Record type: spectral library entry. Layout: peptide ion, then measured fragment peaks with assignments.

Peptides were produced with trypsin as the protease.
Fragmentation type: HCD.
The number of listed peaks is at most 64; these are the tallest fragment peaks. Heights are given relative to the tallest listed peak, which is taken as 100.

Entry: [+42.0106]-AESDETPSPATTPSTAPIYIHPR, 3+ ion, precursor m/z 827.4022
1) 1251.6901: 100 y11
2) 136.0762: 74 imm. Y
3) 588.7566: 71
4) 895.5209: 48 y7
5) 129.1024: 33
6) 203.0672: 31 int(SD)
7) 243.0988: 30 b2
8) 110.0719: 29 imm. H
9) 579.7489: 24
10) 120.0810: 24
11) 114.0553: 23 b1
12) 539.2189: 23
13) 353.1834: 22 int(PSPA)
14) 811.4408: 21 y15++
15) 332.1084: 21 int(ESD)
16) 1176.5155: 19
17) 175.1202: 18 y1
18) 1253.7080: 18
19) 185.0927: 18 int(PS)
20) 1453.7822: 16 y13
21) 685.3820: 16 y5
22) 1352.7253: 15 y12
23) 314.1007: 15 int(ESD-H2O)
24) 272.1728: 15 y2
25) 366.1312: 15
26) 645.3004: 14
27) 409.2317: 14 y3
28) 631.3019: 13
29) 169.0980: 13 int(PA)
30) 537.2574: 13
31) 147.1135: 13
32) 588.2684: 12
33) 1077.4393: 12
34) 201.1242: 12
35) 245.0781: 12 int(DE)
36) 252.1354: 12 int(PAT-H2O)
37) 427.1476: 12 b4-H2O
38) 214.1196: 11
39) 157.0977: 11 int(PS-CO)
40) 183.1500: 11
41) 130.0867: 11
42) 433.1613: 10 int(SDET)
43) 892.3681: 10
44) 1289.6040: 10
45) 595.7655: 10
46) 371.1938: 10 int(PATT)
47) 777.3309: 10
48) 1154.6229: 9 y10
49) 244.1673: 9
50) 279.0988: 9
51) 346.1273: 9 int(DET)
52) 141.1030: 9 int(PA-CO)
53) 689.7839: 8
54) 143.1183: 8
55) 1177.5382: 8
56) 270.1460: 8 int(PAT)
57) 159.0927: 7
58) 330.1320: 7 b3
59) 903.4883: 7 y17++
60) 519.2584: 7
61) 244.0980: 7
62) 458.2192: 7
63) 966.5646: 7 y8
64) 510.7113: 7
How sure: 99%

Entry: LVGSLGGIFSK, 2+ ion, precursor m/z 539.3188
1) 344.1980: 100
2) 702.4569: 99
3) 262.0864: 91
4) 185.1653: 71 a2
5) 457.2820: 63
6) 245.1290: 55
7) 375.1693: 55
8) 453.7410: 49
9) 147.1132: 47 y1
10) 120.0811: 43 imm. F
11) 217.0644: 41
12) 865.4812: 40 y9
13) 311.1725: 37
14) 129.1026: 36 y1-H2O
15) 198.0879: 31
16) 246.1819: 25
17) 359.2666: 25
18) 130.0867: 24 y1-NH3
19) 213.1604: 23 b2
20) 245.0602: 23
21) 429.2879: 22
22) 175.1196: 20
23) 136.0761: 18
24) 423.7256: 17
25) 266.1516: 17
26) 283.1783: 17
27) 556.3502: 16
28) 217.1341: 16
29) 347.1744: 16
30) 381.2148: 16 y3
31) 444.7355: 16
32) 110.0715: 15
33) 608.3418: 15 y6
34) 229.1193: 13
35) 294.1448: 13
36) 237.1344: 12
37) 605.4043: 12
38) 330.1478: 12
39) 181.0616: 12
40) 458.2708: 11
41) 201.1239: 11
42) 815.5547: 9
43) 159.0928: 9
44) 293.1617: 9
45) 283.1415: 8
46) 557.3603: 8
47) 153.0661: 8
48) 170.0926: 8
49) 169.1336: 8
50) 458.3416: 7
51) 238.1186: 7
52) 721.4276: 7 y7
53) 358.1416: 6
54) 173.1285: 6
55) 528.3558: 6
56) 197.1290: 6
57) 964.5393: 6
58) 351.7327: 5
59) 471.2919: 5
60) 847.4727: 5 y9-H2O
61) 170.0574: 5
62) 247.1444: 5
63) 701.3398: 5
64) 169.0981: 5
How sure: 99%

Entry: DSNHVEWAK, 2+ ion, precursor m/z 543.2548
1) 889.4398: 100
2) 493.7501: 72
3) 129.1026: 62 y1-H2O
4) 147.1134: 52 y1
5) 130.0865: 47 y1-NH3
6) 110.0715: 38 imm. H
7) 802.4062: 37
8) 682.2808: 36 b6
9) 986.4936: 30
10) 175.1197: 26
11) 218.1504: 24 y2
12) 673.3608: 23
13) 159.0917: 23 imm. W
14) 157.0970: 21
15) 454.1697: 20 b4
16) 130.0660: 20
17) 533.2733: 19 y4
18) 553.2386: 18 b5
19) 185.0923: 17
20) 385.2044: 17 y6++
21) 169.1341: 16
22) 426.1765: 16 a4
23) 632.3428: 15 y5
24) 846.4008: 14
25) 525.2480: 12
26) 197.1289: 10
27) 769.3932: 10
28) 545.3081: 10
29) 416.2625: 9
30) 252.1093: 9
31) 733.3187: 9
32) 225.7779: 8
33) 939.4267: 8
34) 535.2551: 8
35) 175.0720: 8 a2
36) 404.2338: 8 y3
37) 872.4301: 8
38) 158.0932: 8
39) 156.0768: 8
40) 486.2407: 7
41) 899.4290: 7
42) 665.2650: 7
43) 485.2370: 7
44) 225.0993: 6
45) 214.1561: 6
46) 840.3618: 6 a7
47) 120.0816: 6
48) 324.1696: 6
49) 724.3307: 6
50) 296.1263: 6
51) 871.4265: 6
52) 534.2533: 6 parent-H2O++
53) 167.0824: 5
54) 136.0763: 5
55) 868.3661: 5 b7
56) 262.1454: 5
57) 203.0677: 5 b2
58) 477.2279: 5 y8-NH3++
59) 484.7452: 5
60) 196.1442: 4
61) 116.0711: 4
62) 235.0816: 4
63) 284.1573: 4
64) 113.0709: 4
How sure: 99%

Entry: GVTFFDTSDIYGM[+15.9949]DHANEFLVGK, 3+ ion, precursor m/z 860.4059
1) 120.0810: 100 imm. F
2) 129.1025: 79 a2
3) 221.1289: 48 int(TF-CO)
4) 204.1348: 40 y2
5) 136.0760: 34 imm. Y
6) 240.1346: 30 b3-H2O
7) 258.1445: 27 b3
8) 110.0716: 26 imm. H
9) 157.0975: 24 b2
10) 175.1193: 21
11) 303.2038: 21 y3
12) 147.1134: 20 y1
13) 249.1246: 18 int(TF)
14) 159.0923: 17
15) 982.4431: 16
16) 233.1655: 15 int(FL-CO)
17) 1014.5077: 13
18) 143.1185: 12
19) 130.0864: 11 y1-NH3
20) 183.1495: 11
21) 171.1139: 10
22) 1129.5580: 10 y10
23) 267.1509: 9 int(FF-CO)
24) 1130.5266: 9
25) 419.1435: 9 int(DTSD)
26) 201.1241: 9 int(VT)
27) 186.1246: 9 y2-H2O
28) 1333.6196: 9 y12
29) 288.2047: 9
30) 242.1511: 9
31) 1084.5929: 9
32) 416.2884: 9 y4
33) 261.1603: 8 int(FL)
34) 217.0831: 8 int(DT)
35) 387.2049: 8 b4-H2O
36) 748.8478: 8 y13++
37) 263.1037: 8 int(FD)
38) 1507.7891: 8
39) 1269.6272: 8 y12-CH4SO
40) 676.3983: 8
41) 1110.0188: 7
42) 874.4443: 7
43) 211.1452: 7
44) 717.3461: 7
45) 215.1396: 7
46) 243.1355: 7
47) 667.3204: 7 b6
48) 877.4698: 7 y8
49) 1496.6783: 7 y13
50) 304.1167: 7 int(DTS)
51) 1161.0515: 7
52) 1014.9719: 7
53) 1194.4995: 6
54) 1010.4833: 6
55) 1079.4989: 6
56) 1433.6992: 6 y13-CH4SO 13C
57) 1075.5055: 6
58) 359.2085: 6
59) 213.1246: 6
60) 295.1439: 6 int(FF)
61) 1432.6880: 6 y13-CH4SO
62) 132.1024: 6
63) 967.4538: 6
64) 906.4246: 6 y16++
How sure: 90%

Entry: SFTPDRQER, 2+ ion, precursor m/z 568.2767
1) 207.1133: 100 a2
2) 783.3763: 72 y6-NH3
3) 294.6649: 65 y4++
4) 235.1083: 57 b2
5) 175.1194: 54 y1
6) 546.2659: 32
7) 392.1917: 28 y6-NH3++
8) 884.4243: 24 y7-NH3
9) 400.7049: 23 y6++
10) 559.2715: 18 parent-H2O++
11) 961.4402: 16 b8
12) 979.4501: 14
13) 758.3575: 13
14) 933.4453: 12 a8
15) 336.1562: 12 b3
16) 442.7161: 11 y7-NH3++
17) 201.0878: 11
18) 432.2218: 10 y3
19) 112.0871: 10 imm. R-NH3
20) 822.3396: 10
21) 740.3630: 10
22) 120.0811: 10 imm. F
23) 451.2314: 9 y7++
24) 686.3259: 8 b6-H2O
25) 694.2857: 8
26) 840.4025: 8
27) 173.0923: 8
28) 571.2999: 7 y4-NH3
29) 630.2878: 7
30) 741.3423: 7
31) 290.1483: 6
32) 429.2139: 6
33) 800.3998: 6 y6
34) 644.3035: 5
35) 766.3467: 5
36) 402.6685: 5
37) 158.0926: 5 y1-NH3
38) 588.3223: 5 y4
39) 550.7615: 5
40) 553.2724: 5
41) 433.7116: 5
42) 565.2365: 5
43) 183.0763: 5
44) 626.2900: 5 int(PDRQE)
45) 225.7832: 4
46) 501.2398: 4
47) 935.4273: 4
48) 304.1630: 4 y2
49) 805.3246: 4
50) 113.0712: 4
51) 421.2081: 4
52) 524.7639: 4 y8++
53) 383.6792: 3
54) 420.7038: 3
55) 213.0871: 3 int(PD)
56) 704.3402: 3 b6
57) 782.3924: 3 y6-H2O
58) 437.1830: 3
59) 221.1287: 3
60) 242.1526: 3
61) 859.4374: 3
62) 643.3171: 3
63) 268.1664: 3
64) 414.2147: 3 y3-H2O
How sure: 99%

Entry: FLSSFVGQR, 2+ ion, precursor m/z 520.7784
1) 120.0811: 100 imm. F
2) 780.4016: 84 y7
3) 136.0760: 78
4) 233.1654: 49 a2
5) 147.0768: 23 int(SS-CO)
6) 702.4052: 20
7) 175.1193: 19 y1
8) 693.3701: 17 y6
9) 130.0865: 16
10) 147.1131: 14
11) 129.1025: 14
12) 344.1458: 13
13) 261.1601: 12 b2
14) 129.0663: 11
15) 223.1082: 10
16) 110.0715: 10
17) 459.2688: 10 y4
18) 175.0715: 9 int(SS)
19) 893.4882: 9 y8
20) 814.4094: 9
21) 606.3382: 9 y5
22) 631.3680: 8
23) 201.1240: 8 int(LS)
24) 246.1826: 8
25) 360.2007: 8 y3
26) 701.3195: 8
27) 273.1086: 7
28) 865.4686: 7
29) 457.2299: 7
30) 169.1339: 7
31) 207.1135: 6 int(SF-CO)
32) 229.1182: 6
33) 304.1291: 6 int(SSF-H2O)
34) 143.1181: 5
35) 516.3404: 5
36) 386.1926: 5
37) 762.3909: 5 y7-H2O
38) 350.1349: 5
39) 343.1724: 4 y3-NH3
40) 320.1244: 4
41) 943.4495: 4
42) 244.1658: 4
43) 197.1291: 4
44) 503.2928: 4
45) 158.0928: 4 y1-NH3
46) 682.3520: 4
47) 359.2660: 3
48) 326.1459: 3
49) 235.1084: 3 int(SF)
50) 538.2616: 3
51) 200.1396: 3
52) 187.1444: 3
53) 322.1408: 3 int(SSF)
54) 157.1340: 3
55) 155.0815: 3
56) 173.1293: 3 int(LS-CO)
57) 215.1388: 3
58) 157.0612: 3 int(SS-H2O)
59) 442.2421: 3 y4-NH3
60) 186.0878: 3 int(GQ)
61) 592.3038: 3
62) 183.1124: 2 int(LS-H2O)
63) 602.3680: 2
64) 507.2112: 2
How sure: 99%